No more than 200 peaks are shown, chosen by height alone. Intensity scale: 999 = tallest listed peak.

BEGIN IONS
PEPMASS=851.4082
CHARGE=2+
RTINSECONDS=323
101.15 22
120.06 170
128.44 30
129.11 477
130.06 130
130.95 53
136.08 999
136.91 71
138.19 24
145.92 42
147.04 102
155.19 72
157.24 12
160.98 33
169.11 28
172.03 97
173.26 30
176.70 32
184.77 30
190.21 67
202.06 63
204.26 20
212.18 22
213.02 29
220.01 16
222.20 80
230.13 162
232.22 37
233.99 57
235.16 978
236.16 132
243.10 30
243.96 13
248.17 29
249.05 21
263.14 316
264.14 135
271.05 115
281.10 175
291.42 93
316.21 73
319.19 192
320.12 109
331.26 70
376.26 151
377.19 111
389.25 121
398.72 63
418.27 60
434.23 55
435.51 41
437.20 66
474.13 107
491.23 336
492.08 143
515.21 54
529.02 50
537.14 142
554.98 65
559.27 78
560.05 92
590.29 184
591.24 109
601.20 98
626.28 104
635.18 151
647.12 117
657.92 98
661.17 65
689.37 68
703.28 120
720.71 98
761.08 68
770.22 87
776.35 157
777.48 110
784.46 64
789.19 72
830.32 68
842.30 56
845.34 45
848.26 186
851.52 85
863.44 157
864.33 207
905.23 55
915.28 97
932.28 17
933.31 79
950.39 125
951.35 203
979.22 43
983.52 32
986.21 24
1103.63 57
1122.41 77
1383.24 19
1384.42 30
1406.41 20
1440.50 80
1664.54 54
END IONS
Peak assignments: 147.04 = y1 +K | 376.26 = y3 +TK | 491.23 = y4 +D | 590.29 = y5 +V | 776.35 = y7 +GE | 863.44 = y8 +S | 950.39 = y9 +S | 263.14 = b2 +YV | 320.12 = b3 +G | 434.23 = b4 +N | 983.52 = b10 | 129.11 = y1-H2O | 474.13 = y4-NH3 | 845.34 = y8-H2O | 1103.63 = y11-H2O | 235.16 = a2 | 120.06 = Imm-F | 492.08 = y4 M+1
First choice: YVGNFGNSSGEVDTKK
Confidence: 0.99
Other possibilities: none close
PTMs: none | Formula: C73H112N20O27 | Calculated monoisotopic mass: 1700.8006 Da

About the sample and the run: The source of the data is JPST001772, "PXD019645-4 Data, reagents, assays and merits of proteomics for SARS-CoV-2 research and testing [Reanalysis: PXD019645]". Proteins were digested with trypsin. Instrument used: Orbitrap Fusion Lumos. Fragment masses are of low resolution, good to about 0.5 m/z.